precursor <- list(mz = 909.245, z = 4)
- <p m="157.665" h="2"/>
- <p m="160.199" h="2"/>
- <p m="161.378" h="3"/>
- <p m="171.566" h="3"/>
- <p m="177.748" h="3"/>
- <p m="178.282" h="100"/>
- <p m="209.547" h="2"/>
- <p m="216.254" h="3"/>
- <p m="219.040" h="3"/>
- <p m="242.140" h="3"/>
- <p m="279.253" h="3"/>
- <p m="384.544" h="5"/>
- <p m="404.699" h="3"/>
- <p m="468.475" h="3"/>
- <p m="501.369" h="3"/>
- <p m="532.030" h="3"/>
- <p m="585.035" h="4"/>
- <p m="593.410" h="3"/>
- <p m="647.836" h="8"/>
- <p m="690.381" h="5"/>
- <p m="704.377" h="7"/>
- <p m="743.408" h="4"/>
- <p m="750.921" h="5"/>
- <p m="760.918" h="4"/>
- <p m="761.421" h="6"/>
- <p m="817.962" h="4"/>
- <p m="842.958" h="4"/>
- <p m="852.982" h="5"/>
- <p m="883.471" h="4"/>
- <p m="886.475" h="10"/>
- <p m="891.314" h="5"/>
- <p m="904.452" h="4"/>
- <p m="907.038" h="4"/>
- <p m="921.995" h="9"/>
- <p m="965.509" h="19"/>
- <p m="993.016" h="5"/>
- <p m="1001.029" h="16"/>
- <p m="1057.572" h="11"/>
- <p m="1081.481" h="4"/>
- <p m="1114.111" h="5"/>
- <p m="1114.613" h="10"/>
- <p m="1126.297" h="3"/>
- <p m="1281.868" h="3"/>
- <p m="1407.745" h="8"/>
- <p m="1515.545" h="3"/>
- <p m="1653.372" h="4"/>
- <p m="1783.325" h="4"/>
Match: IIHTGVGAITESDIILASASNAIVIGFNVRPDGNAK
Match probability: 0.60
Measured neutral mass: 3632.951 Da
Labelled peaks: 842.96 (y16++), 886.48 (y17++ +S), 922.00 (y18++ +A), 965.51 (y19++ +S), 1001.03 (y20++ +A), 1057.57 (y21++ +L), 1114.11 (y22++ +I), 647.84 (b13++), 1407.75 (b14 +I), 704.38 (b14++), 760.92 (b15++ +I), 852.98 (b17++ +LA), 761.42 (b15++ isotope), 1114.61 (y22++ isotope)

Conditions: This sample is of Bacillus subtilis subsp. subtilis str. 168 origin. Conditions of this sample: strain: 168; material: cells, soluble proteome; treatment: in-cell crosslinking with DSSO; extract: crosslinked peptides enriched by cation exchange and size exclusion chromatography. The peptides come from proteins digested with trypsin. For these measurements the instrument was Orbitrap Fusion Lumos.